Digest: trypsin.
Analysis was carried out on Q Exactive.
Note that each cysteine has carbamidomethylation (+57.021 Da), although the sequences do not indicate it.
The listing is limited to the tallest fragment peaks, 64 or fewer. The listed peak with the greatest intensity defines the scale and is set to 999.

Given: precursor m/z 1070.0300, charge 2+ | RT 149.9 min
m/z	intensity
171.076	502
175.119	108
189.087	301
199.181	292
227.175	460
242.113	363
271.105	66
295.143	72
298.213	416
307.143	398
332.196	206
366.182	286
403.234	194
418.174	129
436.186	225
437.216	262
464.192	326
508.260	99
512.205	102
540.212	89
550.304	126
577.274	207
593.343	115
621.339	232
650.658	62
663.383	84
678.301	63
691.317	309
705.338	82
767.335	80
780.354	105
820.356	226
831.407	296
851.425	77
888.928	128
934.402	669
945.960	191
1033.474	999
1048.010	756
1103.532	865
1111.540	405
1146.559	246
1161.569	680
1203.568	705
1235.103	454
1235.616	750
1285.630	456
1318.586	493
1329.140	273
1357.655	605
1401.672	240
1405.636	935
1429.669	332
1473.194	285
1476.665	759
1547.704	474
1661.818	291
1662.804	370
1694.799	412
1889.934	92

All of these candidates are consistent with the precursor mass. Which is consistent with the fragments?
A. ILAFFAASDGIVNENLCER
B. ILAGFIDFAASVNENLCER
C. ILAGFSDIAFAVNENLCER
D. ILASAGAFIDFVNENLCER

ILAFFAASDGIVNENLCER, listed as A.

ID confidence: almost certain
Annotated peaks:
175.119  y1
464.192  y3
577.274  y4
691.317  y5
820.356  y6
934.402  y7
1033.474  y8
1146.559  y9
1203.568  y10
1318.586  y11
1405.636  y12
1476.665  y13
1547.704  y14
1694.799  y15
227.175  b2
298.213  b3
663.383  b6
199.181  a2
295.143  internal FF
332.196  internal LAF
366.182  internal AFF
437.216  internal AFFA